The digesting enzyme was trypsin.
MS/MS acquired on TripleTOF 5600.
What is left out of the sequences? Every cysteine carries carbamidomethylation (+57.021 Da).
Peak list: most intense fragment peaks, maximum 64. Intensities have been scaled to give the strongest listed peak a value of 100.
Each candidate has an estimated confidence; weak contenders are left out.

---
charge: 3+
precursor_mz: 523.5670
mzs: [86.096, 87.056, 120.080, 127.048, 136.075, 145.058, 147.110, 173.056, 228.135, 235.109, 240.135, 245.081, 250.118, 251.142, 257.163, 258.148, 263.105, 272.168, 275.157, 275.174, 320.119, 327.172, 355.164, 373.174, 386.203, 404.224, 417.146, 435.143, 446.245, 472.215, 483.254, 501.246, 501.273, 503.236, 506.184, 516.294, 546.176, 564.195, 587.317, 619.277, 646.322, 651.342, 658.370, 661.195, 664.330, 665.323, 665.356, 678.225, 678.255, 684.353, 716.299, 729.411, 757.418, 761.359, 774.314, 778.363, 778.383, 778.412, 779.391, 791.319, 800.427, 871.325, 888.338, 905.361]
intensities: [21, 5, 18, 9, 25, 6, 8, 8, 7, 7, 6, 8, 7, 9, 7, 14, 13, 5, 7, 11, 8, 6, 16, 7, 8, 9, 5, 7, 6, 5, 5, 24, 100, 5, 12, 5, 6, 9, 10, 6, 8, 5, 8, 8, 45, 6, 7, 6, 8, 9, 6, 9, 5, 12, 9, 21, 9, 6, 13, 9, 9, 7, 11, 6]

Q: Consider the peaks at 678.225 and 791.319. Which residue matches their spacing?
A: A gap of 113.094 fits leucine or isoleucine (L/I), residue mass 113.084.

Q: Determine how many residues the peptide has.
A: Length: 13 residues.

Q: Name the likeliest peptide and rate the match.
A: GDFDENLNYPEQK
Assignment confidence: 99%

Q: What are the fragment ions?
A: {"L/I immonium": 86.096, "N immonium": 87.056, "F immonium": 120.080, "Y immonium": 136.075, "y1": 147.110, "b2": 173.056, "int(NL)": 228.135, "y2-NH3": 258.148, "y2": 275.174, "b3": 320.119, "y3-H2O": 386.203, "b4-H2O": 417.146, "b4": 435.143, "y4-H2O": 483.254, "y4": 501.273, "int(FDEN)": 506.184, "b5-H2O": 546.176, "b5": 564.195, "y5-H2O": 646.322, "y5": 664.330, "b6": 678.225, "y6-NH3": 761.359, "y6": 778.363, "b7": 791.319, "b8-NH3": 888.338, "b8": 905.361}